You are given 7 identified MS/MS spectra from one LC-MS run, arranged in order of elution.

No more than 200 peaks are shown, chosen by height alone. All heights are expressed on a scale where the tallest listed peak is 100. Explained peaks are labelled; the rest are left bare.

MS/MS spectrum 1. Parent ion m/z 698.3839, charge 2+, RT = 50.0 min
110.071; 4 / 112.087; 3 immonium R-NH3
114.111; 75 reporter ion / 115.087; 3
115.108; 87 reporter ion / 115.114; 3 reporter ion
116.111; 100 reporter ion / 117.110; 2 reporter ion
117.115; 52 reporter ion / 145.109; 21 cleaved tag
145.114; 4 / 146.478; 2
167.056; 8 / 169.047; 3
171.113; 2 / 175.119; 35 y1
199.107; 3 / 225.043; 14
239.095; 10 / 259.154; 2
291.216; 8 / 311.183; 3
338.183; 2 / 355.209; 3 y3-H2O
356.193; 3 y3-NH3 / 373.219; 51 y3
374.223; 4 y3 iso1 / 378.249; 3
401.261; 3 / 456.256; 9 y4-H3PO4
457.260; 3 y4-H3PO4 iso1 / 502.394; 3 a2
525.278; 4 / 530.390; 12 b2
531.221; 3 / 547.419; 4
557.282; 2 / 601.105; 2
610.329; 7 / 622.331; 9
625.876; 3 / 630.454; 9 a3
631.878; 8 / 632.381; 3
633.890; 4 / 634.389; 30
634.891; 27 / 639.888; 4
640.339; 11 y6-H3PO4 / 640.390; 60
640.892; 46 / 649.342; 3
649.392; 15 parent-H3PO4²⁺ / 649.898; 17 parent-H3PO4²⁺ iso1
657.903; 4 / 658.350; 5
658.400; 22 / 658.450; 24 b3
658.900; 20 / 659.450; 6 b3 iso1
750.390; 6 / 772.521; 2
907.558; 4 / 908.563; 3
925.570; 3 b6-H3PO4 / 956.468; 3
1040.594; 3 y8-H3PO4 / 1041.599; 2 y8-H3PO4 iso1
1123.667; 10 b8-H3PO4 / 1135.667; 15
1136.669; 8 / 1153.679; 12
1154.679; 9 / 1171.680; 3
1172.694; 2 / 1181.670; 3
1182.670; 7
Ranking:
1. [iTRAQ4plex]-LK[iTRAQ4plex]QPST[Phospho]PTR (prob. 98%)
Modified residues: an iTRAQ 4-plex tag on the N-terminus, an iTRAQ 4-plex tag on K2 and phosphorylation on T6 | Protein: Dual specificity mitogen-activated protein kinase kinase 2 (Map2k2, Q63932) | Neutral mass: 1394.753 Da

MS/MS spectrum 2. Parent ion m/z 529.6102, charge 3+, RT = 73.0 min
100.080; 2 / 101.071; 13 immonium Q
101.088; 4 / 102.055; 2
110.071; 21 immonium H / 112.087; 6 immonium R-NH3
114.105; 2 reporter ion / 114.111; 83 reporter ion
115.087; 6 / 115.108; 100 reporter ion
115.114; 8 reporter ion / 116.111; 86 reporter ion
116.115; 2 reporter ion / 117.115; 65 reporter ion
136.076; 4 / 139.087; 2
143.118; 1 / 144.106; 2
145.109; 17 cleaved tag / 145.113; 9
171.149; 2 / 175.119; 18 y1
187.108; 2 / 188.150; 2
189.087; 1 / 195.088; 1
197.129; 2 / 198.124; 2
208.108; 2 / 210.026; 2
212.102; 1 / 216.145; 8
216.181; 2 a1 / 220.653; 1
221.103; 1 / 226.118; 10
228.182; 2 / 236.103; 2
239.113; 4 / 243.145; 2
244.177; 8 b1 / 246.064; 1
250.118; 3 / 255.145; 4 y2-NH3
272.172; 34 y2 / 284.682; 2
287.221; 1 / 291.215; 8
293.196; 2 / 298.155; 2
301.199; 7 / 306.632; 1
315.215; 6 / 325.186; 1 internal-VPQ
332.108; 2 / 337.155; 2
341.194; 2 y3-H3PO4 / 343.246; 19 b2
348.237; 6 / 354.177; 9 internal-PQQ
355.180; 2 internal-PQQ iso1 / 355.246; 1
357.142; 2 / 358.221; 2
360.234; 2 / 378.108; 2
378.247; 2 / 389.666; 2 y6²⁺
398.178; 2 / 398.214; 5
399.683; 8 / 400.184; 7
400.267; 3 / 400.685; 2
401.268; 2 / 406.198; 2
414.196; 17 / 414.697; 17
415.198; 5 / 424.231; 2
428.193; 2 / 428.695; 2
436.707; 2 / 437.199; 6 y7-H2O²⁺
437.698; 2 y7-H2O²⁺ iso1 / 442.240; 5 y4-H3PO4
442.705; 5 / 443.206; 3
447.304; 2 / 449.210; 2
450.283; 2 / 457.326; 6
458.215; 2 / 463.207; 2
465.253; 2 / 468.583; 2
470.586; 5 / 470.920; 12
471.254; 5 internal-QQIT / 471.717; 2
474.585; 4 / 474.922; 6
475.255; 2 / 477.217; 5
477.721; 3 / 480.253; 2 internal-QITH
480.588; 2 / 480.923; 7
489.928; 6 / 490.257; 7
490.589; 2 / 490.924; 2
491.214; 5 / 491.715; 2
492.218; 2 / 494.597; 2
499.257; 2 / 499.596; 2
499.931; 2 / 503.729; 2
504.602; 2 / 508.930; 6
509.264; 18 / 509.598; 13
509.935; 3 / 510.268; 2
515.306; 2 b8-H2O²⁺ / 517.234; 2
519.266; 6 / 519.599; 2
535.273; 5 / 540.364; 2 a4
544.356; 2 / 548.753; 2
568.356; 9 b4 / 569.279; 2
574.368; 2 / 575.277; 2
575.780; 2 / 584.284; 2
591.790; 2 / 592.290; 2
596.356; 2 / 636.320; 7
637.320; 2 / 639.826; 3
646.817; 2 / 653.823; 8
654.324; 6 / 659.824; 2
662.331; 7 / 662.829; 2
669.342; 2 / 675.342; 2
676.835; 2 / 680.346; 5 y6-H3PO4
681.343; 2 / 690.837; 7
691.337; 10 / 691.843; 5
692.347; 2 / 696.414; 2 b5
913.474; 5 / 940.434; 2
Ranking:
1. [iTRAQ4plex]-VVPQQITHTS[Phospho]PR (prob. 95%)
Modified residues: an iTRAQ 4-plex tag on the N-terminus and phosphorylation on S10 | Protein: Histone deacetylase complex subunit SAP130 (Sap130, Q8BIH0) | Neutral mass: 1585.809 Da

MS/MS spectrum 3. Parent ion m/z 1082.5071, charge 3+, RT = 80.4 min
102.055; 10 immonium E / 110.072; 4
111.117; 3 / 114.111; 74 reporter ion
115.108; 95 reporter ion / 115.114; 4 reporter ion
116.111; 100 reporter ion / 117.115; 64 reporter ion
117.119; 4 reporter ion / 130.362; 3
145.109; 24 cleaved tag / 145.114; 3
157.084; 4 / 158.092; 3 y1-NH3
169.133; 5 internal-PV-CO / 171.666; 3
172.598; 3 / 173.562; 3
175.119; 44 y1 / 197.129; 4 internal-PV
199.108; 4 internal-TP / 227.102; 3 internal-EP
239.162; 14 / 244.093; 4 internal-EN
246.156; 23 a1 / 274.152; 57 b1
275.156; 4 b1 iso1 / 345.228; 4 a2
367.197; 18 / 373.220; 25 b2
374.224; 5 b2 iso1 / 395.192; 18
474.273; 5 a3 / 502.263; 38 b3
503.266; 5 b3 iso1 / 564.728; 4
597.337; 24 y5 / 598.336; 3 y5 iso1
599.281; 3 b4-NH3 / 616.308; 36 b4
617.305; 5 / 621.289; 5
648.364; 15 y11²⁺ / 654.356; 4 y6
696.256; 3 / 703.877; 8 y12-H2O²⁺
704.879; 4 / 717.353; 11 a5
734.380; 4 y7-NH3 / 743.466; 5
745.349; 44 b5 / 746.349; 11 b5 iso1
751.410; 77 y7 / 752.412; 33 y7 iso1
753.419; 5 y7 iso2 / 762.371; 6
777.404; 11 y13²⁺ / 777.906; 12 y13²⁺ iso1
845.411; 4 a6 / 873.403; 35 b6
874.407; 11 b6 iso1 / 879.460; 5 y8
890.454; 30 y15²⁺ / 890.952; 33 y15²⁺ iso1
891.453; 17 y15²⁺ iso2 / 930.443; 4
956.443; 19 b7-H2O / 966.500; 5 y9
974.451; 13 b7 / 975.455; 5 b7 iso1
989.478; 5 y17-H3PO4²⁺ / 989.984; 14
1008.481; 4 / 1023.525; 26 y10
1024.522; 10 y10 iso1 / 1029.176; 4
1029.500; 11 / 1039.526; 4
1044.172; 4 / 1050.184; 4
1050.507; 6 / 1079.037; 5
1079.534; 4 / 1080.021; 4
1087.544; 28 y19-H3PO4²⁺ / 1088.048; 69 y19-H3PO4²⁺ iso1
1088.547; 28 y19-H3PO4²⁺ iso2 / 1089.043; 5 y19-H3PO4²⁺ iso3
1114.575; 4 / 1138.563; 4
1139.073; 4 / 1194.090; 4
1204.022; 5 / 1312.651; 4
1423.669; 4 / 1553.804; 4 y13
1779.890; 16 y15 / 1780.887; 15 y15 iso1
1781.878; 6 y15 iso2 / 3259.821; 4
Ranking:
1. [iTRAQ4plex]-EVENEQTPVS[Phospho]EPEEEK[iTRAQ4plex]GSQPGPPVER (prob. 99%)
Modified residues: an iTRAQ 4-plex tag on the N-terminus, phosphorylation on S10 and an iTRAQ 4-plex tag on K16 | Protein: Band 4.1-like protein 2 (Epb41l2, O70318) | Neutral mass: 3244.499 Da

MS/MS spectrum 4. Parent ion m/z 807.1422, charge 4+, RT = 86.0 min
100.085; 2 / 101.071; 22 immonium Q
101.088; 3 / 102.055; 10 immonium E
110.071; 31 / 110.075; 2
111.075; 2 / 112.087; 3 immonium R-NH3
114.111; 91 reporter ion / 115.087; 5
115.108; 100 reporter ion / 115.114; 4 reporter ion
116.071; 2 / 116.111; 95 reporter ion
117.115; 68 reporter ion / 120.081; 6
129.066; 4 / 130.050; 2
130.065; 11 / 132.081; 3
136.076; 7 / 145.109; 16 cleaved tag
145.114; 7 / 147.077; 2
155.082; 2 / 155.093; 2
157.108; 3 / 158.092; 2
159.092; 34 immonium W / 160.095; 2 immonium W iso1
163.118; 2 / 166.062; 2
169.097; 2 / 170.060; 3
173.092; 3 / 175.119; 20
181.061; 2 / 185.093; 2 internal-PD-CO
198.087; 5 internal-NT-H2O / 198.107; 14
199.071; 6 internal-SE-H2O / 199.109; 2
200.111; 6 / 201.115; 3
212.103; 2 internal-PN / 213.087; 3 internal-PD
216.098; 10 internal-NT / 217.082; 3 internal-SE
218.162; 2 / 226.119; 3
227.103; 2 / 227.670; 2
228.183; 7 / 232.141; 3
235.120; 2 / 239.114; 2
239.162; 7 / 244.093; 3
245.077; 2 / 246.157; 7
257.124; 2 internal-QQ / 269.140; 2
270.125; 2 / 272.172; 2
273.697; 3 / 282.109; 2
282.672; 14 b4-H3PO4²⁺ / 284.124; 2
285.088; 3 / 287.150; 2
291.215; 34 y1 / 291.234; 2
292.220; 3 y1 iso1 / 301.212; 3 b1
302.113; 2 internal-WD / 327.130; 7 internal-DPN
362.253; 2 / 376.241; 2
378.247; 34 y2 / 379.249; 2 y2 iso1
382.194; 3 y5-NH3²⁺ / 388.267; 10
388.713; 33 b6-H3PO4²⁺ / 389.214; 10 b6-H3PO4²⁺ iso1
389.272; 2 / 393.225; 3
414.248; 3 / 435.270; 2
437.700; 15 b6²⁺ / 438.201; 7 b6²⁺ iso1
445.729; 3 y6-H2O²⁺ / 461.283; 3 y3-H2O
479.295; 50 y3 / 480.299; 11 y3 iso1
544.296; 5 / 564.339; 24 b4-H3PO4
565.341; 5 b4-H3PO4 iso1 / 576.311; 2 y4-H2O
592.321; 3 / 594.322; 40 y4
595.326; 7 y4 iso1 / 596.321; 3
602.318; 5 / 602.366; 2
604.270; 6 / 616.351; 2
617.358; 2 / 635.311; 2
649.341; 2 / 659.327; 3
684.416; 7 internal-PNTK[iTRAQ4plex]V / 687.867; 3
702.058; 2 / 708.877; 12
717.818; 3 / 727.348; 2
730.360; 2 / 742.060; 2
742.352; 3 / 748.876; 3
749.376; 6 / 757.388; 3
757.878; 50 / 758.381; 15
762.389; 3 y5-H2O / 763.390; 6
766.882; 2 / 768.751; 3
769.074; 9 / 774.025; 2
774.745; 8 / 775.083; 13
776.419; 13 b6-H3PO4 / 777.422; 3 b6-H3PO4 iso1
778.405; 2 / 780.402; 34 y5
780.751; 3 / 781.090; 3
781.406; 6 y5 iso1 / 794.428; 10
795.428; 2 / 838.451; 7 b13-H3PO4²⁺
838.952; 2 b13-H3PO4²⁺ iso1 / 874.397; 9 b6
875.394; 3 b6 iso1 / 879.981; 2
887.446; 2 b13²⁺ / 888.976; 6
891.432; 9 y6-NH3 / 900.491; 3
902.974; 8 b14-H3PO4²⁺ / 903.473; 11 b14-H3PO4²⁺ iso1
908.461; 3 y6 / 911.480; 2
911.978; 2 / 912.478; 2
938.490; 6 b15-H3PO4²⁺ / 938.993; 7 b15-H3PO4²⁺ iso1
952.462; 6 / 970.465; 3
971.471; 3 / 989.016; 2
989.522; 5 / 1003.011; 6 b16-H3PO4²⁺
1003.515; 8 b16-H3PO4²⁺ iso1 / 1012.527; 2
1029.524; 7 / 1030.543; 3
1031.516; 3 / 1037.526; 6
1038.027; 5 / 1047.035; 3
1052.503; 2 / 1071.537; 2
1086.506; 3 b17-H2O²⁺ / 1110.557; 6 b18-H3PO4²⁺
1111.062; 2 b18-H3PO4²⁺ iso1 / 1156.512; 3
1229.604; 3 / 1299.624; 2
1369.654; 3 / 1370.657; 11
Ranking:
1. [iTRAQ4plex]-RPPS[Phospho]PDPNTK[iTRAQ4plex]VSEEAESQQWDTSK[iTRAQ4plex] (prob. 99%)
Modified residues: an iTRAQ 4-plex tag on the N-terminus, phosphorylation on S4, an iTRAQ 4-plex tag on K10 and an iTRAQ 4-plex tag on K24 | Protein: Spectrin beta chain, non-erythrocytic 1 (Sptbn1, Q62261) | Neutral mass: 3224.540 Da

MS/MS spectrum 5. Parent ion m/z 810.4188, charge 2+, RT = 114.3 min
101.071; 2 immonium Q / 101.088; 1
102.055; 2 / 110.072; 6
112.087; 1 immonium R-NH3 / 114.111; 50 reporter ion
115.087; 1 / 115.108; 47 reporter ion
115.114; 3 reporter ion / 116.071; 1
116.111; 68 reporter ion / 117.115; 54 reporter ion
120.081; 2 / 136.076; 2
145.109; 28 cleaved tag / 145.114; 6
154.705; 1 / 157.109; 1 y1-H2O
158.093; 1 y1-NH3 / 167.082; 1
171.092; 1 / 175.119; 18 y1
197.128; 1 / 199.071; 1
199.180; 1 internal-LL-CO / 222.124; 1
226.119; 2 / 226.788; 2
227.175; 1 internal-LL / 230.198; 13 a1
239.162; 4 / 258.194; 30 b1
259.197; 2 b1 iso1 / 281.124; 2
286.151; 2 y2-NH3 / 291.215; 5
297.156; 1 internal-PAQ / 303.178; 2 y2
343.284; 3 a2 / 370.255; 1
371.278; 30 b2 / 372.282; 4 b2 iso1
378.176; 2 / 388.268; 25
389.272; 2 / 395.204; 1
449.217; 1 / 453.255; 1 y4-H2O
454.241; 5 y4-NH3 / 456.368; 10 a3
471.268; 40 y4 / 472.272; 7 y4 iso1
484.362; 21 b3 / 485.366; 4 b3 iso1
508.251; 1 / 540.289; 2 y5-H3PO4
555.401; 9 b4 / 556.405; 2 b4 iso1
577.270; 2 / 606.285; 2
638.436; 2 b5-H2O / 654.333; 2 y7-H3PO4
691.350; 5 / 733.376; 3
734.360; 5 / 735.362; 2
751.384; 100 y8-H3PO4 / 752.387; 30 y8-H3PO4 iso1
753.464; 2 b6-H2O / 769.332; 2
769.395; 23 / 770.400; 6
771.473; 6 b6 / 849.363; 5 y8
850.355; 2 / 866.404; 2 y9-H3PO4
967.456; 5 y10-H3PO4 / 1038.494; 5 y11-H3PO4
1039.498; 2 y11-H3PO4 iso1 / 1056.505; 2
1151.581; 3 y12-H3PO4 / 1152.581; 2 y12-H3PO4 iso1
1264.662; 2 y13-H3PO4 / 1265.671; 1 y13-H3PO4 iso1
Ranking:
1. [iTRAQ4plex]-LLLATDPGGS[Phospho]PAQR (prob. 99%)
Modified residues: an iTRAQ 4-plex tag on the N-terminus and phosphorylation on S10 | Protein: Alpha-tubulin N-acetyltransferase 1 (Atat1, Q8K341) | Neutral mass: 1618.823 Da

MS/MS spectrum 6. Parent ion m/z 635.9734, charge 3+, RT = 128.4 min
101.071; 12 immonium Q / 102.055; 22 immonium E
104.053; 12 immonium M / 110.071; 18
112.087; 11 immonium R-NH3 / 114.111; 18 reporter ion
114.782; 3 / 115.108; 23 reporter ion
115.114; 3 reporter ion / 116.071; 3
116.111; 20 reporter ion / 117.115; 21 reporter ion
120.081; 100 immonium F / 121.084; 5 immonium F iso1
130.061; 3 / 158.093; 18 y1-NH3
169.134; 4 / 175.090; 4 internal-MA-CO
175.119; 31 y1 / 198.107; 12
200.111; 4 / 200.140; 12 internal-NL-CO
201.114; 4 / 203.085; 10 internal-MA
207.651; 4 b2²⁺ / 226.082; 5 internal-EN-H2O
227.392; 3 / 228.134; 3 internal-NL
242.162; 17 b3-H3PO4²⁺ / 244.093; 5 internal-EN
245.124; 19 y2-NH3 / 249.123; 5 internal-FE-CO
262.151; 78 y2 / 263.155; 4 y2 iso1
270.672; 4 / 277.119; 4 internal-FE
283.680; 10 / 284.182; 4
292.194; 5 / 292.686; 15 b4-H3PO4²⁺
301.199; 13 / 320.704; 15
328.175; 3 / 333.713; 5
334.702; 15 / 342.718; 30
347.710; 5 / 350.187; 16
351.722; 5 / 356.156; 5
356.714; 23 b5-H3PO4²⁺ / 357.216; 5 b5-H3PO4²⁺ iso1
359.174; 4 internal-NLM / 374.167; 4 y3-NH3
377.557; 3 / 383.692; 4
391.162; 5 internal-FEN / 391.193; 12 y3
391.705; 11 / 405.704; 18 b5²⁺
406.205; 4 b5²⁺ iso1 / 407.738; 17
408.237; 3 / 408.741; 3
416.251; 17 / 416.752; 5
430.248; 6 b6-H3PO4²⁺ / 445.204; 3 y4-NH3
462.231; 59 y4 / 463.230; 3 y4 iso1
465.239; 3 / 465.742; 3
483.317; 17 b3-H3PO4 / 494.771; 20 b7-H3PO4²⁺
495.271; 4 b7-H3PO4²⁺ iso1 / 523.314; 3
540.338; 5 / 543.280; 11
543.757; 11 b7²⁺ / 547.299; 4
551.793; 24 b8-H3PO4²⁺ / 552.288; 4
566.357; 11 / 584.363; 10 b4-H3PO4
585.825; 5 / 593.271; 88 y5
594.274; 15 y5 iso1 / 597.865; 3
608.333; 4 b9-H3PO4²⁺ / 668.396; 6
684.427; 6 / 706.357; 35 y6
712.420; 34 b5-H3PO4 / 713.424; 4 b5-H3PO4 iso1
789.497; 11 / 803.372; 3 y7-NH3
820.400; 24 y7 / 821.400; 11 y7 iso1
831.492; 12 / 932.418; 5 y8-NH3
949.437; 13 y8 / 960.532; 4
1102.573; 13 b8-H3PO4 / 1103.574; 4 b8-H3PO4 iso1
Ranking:
1. [iTRAQ4plex]-RLS[Phospho]TQFENLMAESR (prob. 90%)
2. [iTRAQ4plex]-RLST[Phospho]QFENLMAESR (prob. 5%)
Modified residues: an iTRAQ 4-plex tag on the N-terminus and phosphorylation on S3 | Protein: Syncoilin (Sync, Q9EPM5) | Neutral mass: 1904.898 Da

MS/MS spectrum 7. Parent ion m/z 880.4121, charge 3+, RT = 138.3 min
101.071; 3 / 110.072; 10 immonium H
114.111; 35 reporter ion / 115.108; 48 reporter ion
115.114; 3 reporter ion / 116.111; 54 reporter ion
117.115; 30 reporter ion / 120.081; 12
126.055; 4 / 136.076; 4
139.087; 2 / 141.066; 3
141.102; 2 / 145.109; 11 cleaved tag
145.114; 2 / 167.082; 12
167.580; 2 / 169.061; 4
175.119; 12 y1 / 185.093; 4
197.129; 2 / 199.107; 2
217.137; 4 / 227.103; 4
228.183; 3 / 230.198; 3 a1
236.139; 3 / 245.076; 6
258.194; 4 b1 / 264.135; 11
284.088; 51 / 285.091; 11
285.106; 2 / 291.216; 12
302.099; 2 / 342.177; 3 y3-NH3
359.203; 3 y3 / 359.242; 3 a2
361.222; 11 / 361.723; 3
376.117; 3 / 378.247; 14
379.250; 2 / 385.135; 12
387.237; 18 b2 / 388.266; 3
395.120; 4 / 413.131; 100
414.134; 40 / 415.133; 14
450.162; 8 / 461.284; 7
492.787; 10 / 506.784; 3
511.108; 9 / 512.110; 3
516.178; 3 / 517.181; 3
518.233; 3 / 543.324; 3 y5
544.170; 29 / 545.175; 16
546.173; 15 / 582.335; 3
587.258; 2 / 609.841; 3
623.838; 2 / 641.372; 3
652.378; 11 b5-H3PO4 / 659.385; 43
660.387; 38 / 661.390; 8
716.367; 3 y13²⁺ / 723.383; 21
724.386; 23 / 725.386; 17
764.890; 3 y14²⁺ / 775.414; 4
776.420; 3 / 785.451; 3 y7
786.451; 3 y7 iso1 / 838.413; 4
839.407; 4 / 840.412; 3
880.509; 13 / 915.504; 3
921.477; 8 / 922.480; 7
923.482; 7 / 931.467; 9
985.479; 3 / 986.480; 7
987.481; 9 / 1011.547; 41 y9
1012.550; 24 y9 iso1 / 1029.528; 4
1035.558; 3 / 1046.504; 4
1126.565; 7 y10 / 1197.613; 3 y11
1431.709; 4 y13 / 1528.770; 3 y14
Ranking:
1. [iTRAQ4plex]-LEPVS[Phospho]PPS[Phospho]PPHADPELELAPSR (prob. 99%)
Modified residues: an iTRAQ 4-plex tag on the N-terminus, phosphorylation on S5 and phosphorylation on S8 | Protein: Nuclear receptor corepressor 2 (Ncor2, Q9WU42) | Neutral mass: 2638.214 Da

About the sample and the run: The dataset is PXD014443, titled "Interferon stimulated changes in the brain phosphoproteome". The material is from Mus musculus. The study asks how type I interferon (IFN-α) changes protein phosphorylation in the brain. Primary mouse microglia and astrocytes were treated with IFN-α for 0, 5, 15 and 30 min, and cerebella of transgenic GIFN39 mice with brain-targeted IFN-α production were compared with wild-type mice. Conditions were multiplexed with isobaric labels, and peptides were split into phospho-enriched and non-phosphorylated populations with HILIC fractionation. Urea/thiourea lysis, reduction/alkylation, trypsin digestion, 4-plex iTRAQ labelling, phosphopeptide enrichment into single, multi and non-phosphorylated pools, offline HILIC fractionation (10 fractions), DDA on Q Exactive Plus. Peptides were generated by digestion with trypsin.